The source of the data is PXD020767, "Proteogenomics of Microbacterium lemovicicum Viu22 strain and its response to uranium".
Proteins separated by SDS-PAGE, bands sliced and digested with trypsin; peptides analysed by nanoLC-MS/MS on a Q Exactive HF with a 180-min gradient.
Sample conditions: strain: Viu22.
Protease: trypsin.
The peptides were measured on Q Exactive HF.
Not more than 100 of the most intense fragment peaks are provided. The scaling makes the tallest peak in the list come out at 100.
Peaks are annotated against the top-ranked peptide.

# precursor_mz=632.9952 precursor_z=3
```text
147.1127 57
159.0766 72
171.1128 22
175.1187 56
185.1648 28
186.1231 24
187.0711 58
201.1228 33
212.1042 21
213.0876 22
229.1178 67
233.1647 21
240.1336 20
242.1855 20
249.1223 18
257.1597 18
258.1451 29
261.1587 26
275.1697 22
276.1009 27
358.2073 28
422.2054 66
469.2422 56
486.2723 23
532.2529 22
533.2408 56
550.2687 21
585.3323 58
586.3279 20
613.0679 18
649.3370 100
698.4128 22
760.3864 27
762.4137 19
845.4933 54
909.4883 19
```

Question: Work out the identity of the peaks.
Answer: 649.3370 y5, 422.2054 y3, 585.3323 y5-CH4SO, 147.1127 y1, 533.2408 y4-NH3, 845.4933 y7-CH4SO, 258.1451 y2-NH3, 358.2073 y3-CH4SO, 760.3864 b7, 275.1697 y2, 532.2529 y4-H2O, 550.2687 y4, 242.1855 b2, 909.4883 y7, 762.4137 y6, 257.1597 y2-H2O

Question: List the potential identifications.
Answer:
- LKETSSNVEFLVQM[Oxidation]QK (near certain)

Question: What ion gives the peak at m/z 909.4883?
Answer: m/z 909.4883, ion y7, the last 7 residues (FLVQMQK), charge 1+.

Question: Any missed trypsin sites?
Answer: Cleavage did not occur after K2; the total is 1.

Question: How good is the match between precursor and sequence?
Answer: A theoretical m/z of 632.9960 puts the error at -1.3 ppm.